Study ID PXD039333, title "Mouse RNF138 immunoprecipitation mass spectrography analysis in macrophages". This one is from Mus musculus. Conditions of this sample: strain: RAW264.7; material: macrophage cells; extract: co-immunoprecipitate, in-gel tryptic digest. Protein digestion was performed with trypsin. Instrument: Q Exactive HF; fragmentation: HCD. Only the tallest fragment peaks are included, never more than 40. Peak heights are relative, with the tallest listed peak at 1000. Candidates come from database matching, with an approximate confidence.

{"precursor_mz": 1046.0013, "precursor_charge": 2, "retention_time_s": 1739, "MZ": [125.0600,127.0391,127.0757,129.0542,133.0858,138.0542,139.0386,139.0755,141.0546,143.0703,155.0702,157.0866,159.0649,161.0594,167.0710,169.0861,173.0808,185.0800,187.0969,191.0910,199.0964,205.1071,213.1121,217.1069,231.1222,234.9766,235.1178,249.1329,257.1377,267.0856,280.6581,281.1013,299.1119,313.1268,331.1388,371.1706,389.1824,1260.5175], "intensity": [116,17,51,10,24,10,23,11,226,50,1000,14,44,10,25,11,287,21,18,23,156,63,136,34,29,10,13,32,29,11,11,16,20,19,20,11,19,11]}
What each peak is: no ion series assigned
Best match: no reliable match